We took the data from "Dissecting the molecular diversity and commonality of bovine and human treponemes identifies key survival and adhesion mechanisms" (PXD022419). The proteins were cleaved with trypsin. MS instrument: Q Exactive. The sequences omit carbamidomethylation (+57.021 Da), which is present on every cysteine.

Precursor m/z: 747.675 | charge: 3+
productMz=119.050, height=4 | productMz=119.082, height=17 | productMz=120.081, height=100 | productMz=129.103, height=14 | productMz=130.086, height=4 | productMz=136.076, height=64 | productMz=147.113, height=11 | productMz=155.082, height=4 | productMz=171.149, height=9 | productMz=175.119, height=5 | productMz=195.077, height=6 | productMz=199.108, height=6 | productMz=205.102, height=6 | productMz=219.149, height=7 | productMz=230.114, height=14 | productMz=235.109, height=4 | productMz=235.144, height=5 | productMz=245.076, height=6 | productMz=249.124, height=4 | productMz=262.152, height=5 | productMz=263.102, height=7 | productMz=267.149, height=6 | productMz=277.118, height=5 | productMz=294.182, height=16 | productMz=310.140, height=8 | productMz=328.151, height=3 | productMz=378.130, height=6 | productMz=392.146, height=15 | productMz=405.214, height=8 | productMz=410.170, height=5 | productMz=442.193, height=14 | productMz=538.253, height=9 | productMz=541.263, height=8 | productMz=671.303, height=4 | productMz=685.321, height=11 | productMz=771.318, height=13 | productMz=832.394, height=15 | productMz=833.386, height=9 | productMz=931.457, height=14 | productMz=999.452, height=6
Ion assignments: 147.11 y1 +K; 294.18 y2 +F; 538.25 y4 +DE; 685.32 y5 +F; 832.39 y6 +F; 931.46 y7 +V; 230.11 b2 +TQ; 671.30 b6; 129.10 y1-H2O; 130.09 y1-NH3; 405.21 y3-H2O; 310.14 b3-NH3; 199.11 internal-PT; 235.11 internal-DF-CO; 245.08 internal-DE; 249.12 internal-EF-CO; 263.10 internal-DF; 277.12 internal-EF; 328.15 internal-PTE; 378.13 internal-DDF; 392.15 internal-FDE; 410.17 internal-FFD; 442.19 internal-PTEN; 541.26 internal-PTENV; 120.08 imm(F); 136.08 imm(Y)
ID: TQPTENVDDFYVFFDEFK (fairly confident)
Mods: none | Theoretical neutral mass: 2239.9950 Da | Intensity explained: 79% | Backbone bonds with an ion: 8 of 17 | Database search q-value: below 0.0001 | Protein: Flagellar filament outer layer protein FlaA (HMPREF9195_00014, A0AA87NNU0) | Protein positions: 197-214 | Neutral mass: 2240.003 Da | Order not shown by the fragments: T1-Q2, P3-N6, V7-Y11, D15-E16